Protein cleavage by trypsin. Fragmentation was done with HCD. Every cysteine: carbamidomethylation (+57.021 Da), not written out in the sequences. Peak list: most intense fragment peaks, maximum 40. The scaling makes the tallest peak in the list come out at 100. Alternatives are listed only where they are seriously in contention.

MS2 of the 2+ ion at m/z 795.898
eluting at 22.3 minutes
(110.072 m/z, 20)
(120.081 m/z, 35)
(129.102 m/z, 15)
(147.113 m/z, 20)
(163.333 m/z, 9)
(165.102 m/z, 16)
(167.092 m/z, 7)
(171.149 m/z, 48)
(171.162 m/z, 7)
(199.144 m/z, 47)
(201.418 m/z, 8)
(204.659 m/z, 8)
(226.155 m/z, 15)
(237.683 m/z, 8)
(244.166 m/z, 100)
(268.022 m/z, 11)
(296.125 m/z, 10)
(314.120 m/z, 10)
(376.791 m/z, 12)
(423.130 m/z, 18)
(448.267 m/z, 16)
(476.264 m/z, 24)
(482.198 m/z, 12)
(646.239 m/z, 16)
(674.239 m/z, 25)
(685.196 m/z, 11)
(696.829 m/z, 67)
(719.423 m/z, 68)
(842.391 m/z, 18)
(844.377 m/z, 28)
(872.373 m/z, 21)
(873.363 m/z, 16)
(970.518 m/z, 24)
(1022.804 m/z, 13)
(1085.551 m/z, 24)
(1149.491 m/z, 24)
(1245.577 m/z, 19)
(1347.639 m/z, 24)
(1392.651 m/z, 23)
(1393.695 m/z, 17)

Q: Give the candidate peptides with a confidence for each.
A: VVFCDGGHPALGHPK (confidence 99%)

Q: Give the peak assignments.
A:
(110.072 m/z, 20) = immonium H
(120.081 m/z, 35) = immonium F
(129.102 m/z, 15) = y1-18
(147.113 m/z, 20) = y1
(163.333 m/z, 9) = unknown
(165.102 m/z, 16) = unknown
(167.092 m/z, 7) = unknown
(171.149 m/z, 48) = a2
(171.162 m/z, 7) = unknown
(199.144 m/z, 47) = b2
(201.418 m/z, 8) = unknown
(204.659 m/z, 8) = unknown
(226.155 m/z, 15) = y2-18
(237.683 m/z, 8) = unknown
(244.166 m/z, 100) = y2
(268.022 m/z, 11) = unknown
(296.125 m/z, 10) = unknown
(314.120 m/z, 10) = unknown
(376.791 m/z, 12) = unknown
(423.130 m/z, 18) = unknown
(448.267 m/z, 16) = unknown
(476.264 m/z, 24) = int PALGH
(482.198 m/z, 12) = unknown
(646.239 m/z, 16) = unknown
(674.239 m/z, 25) = unknown
(685.196 m/z, 11) = unknown
(696.829 m/z, 67) = y13(2+)
(719.423 m/z, 68) = y7
(842.391 m/z, 18) = unknown
(844.377 m/z, 28) = a8
(872.373 m/z, 21) = b8
(873.363 m/z, 16) = unknown
(970.518 m/z, 24) = y10
(1022.804 m/z, 13) = unknown
(1085.551 m/z, 24) = y11
(1149.491 m/z, 24) = unknown
(1245.577 m/z, 19) = y12
(1347.639 m/z, 24) = b13
(1392.651 m/z, 23) = y13
(1393.695 m/z, 17) = unknown

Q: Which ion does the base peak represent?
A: m/z 244.166 is labelled y2, which refers to the last 2 residues (PK), charge 1+.

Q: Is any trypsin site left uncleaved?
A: Missed sites: 0.

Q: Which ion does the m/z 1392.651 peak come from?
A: The ion y13 accounts for m/z 1392.651: the last 13 residues (FCDGGHPALGHPK), charge 1+.

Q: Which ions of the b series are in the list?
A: b2, b8 and b13.